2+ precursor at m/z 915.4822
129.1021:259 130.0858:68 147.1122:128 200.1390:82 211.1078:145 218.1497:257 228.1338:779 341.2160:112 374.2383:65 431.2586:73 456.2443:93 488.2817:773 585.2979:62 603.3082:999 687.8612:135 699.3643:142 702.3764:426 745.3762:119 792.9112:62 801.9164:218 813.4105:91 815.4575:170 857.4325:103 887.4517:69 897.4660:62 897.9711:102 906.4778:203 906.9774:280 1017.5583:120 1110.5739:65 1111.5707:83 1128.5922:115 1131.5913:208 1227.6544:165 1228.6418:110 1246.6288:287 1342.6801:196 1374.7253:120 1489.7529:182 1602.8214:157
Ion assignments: 147.1122 = y1, 218.1497 = y2, 374.2383 = y4, 431.2586 = y5, 488.2817 = y6, 603.3082 = y7, 702.3764 = y8, 815.4575 = y9, 1017.5583 = y11, 1131.5913 = y12, 1246.6288 = y13, 1374.7253 = y14, 687.8612 = y14++, 1489.7529 = y15, 745.3762 = y15++, 1602.8214 = y16, 801.9164 = y16++, 228.1338 = b2, 341.2160 = b3, 456.2443 = b4, 699.3643 = b6, 813.4105 = b7, 1128.5922 = b10, 1227.6544 = b11, 1342.6801 = b12, 129.1021 = y1-H2O, 130.0858 = y1-NH3, 792.9112 = y16-H2O++, 857.4325 = y17-NH3++, 211.1078 = b2-NH3, 1110.5739 = b10-H2O, 1111.5707 = b10-NH3, 200.1390 = a2, 906.4778 = p-H2O++, 906.9774 = p-NH3++
Plausible peptides:
- VQIDKDNTTIVN[+0.9840]GGGVAK: almost certain
Formula: C77H132N22O29 | Calculated mass: 1828.9531 Da | Backbone bonds with an ion: 14 of 17 | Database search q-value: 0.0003

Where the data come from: The analysed material came from Maribacter sp. MAR_2009_72. Experimental condition: strain: MAR_2009_72 (DSM 29384); material: cells; medium: HaHa_100V with 0.3 g/L casamino acids; treatment: galactose; dose: 2 g/L; time: harvest at OD600 0.25. Digestion protease: trypsin. Tandem mass spectra were obtained on Q Exactive HF by means of HCD fragmentation.